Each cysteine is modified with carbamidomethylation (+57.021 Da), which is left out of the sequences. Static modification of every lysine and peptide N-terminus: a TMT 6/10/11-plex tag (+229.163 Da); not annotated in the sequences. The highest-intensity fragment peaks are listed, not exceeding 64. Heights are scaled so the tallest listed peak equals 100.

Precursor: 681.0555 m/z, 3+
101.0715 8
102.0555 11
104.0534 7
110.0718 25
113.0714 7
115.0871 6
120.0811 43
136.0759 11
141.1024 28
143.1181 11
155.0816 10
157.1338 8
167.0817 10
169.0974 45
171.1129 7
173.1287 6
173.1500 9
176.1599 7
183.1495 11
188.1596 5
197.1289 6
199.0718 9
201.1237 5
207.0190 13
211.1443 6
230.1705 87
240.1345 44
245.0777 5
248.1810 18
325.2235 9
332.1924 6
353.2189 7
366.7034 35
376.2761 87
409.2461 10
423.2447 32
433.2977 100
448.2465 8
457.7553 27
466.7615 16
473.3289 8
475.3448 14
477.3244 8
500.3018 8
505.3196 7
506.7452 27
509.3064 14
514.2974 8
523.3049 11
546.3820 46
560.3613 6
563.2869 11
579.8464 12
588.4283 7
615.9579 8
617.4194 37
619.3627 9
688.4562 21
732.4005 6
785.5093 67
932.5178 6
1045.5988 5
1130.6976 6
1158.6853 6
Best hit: RYNS[Phospho]LSILPAALGK (confidence 0.99)
Modified residues: phosphorylation on S4; Elemental formula: C84[13C]8H156N21[15N]2O26P; Theoretical neutral mass: 2040.1539 Da; Precursor mass error: -4.5 ppm; Protein: Prostamide/prostaglandin F synthase (PRXL2B, Q8TBF2); Position in protein: 107-120; Protein's organism: Homo sapiens; Measured neutral mass: 2040.145 Da
Explained peaks: 376.2761 = y1 | 433.2977 = y2 | 546.3820 = y3 | 617.4194 = y4 | 688.4562 = y5 | 785.5093 = y6 | 332.1924 = b3(2+) | 732.4005 = b4-H3PO4 | 366.7034 = b4-H3PO4(2+) | 423.2447 = b5-H3PO4(2+) | 932.5178 = b6-H3PO4 | 466.7615 = b6-H3PO4(2+) | 506.7452 = b6-H2O(2+) | 1045.5988 = b7-H3PO4 | 523.3049 = b7-H3PO4(2+) | 563.2869 = b7-H2O(2+) | 1158.6853 = b8-H3PO4 | 579.8464 = b8-H3PO4(2+) | 141.1024 = int. PA-CO | 143.1181 = int. LG-CO | 169.0974 = int. PA | 171.1129 = int. LG | 173.1287 = int. LS-CO | 183.1495 = int. LP-CO | 201.1237 = int. LS | 211.1443 = int. LP | 240.1345 = int. PAA | 353.2189 = int. LPAA | 136.0759 = imm. Y | 230.1705 = tag ion

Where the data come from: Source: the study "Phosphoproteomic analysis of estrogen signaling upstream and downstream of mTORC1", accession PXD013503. Derived from Homo sapiens. Sample conditions: strain: MCF-7; material: cells; mixed conditions: estrogen; estrogen plus rapamycin. The instrument in this experiment was Q Exactive.